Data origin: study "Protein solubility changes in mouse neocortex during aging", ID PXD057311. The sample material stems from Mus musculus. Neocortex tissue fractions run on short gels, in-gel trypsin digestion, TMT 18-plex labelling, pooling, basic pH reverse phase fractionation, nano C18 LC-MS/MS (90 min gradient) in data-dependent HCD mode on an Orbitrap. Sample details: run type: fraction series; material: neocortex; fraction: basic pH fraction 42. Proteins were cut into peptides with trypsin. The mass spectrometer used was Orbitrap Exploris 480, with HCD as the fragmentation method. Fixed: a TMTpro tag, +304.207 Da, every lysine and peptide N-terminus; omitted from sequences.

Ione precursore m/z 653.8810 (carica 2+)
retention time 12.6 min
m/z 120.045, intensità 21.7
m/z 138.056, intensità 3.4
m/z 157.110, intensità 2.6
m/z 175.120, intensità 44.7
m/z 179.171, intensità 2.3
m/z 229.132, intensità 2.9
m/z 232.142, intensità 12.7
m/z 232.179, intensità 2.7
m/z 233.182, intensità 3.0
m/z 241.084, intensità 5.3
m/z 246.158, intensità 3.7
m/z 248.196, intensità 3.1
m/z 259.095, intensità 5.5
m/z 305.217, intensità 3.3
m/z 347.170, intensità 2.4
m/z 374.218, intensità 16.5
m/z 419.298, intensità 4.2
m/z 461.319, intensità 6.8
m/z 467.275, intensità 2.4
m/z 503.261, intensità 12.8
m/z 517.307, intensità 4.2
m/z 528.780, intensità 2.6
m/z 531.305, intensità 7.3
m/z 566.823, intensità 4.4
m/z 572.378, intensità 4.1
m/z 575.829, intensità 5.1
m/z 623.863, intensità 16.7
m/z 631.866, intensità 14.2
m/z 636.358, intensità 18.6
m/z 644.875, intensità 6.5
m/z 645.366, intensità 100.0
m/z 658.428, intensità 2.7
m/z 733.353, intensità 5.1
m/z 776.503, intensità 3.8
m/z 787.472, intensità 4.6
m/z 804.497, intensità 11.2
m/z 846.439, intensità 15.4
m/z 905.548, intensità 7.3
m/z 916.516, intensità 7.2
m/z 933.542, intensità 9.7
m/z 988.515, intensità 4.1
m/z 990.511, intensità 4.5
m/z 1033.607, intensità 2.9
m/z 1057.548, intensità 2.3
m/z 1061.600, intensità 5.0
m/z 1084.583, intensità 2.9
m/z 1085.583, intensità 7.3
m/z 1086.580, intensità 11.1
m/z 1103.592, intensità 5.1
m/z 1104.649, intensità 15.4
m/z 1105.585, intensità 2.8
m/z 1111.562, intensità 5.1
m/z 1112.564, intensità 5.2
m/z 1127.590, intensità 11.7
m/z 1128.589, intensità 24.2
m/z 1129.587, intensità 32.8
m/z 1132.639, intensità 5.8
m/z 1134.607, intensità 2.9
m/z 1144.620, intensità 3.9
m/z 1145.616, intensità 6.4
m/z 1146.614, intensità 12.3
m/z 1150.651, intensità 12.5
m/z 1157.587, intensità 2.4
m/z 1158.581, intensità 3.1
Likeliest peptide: RLTEEQAR
Est. probability: 55%
Next best: RITEEQAR [40%]
The sequence fits with Ile and with Leu.
Precursor neutral mass: 1305.747 Da
Marked peaks for the leading candidate:
mz,ion
175.120,y1
246.158,y2
374.218,y3
503.261,y4
733.353,y6
846.439,y7
461.319,b1
804.497,b4
933.542,b5
467.275,b5^2+
1061.600,b6
531.305,b6^2+
1132.639,b7
566.823,b7^2+
157.110,y1-H2O
229.132,y2-NH3
658.428,b3-NH3
787.472,b4-NH3
916.516,b5-NH3
776.503,a4
905.548,a5
1033.607,a6
1104.649,a7
644.875,parent-H2O^2+
645.366,parent-NH3^2+
241.084,internal EE-H2O
259.095,internal EE
305.217,tag ion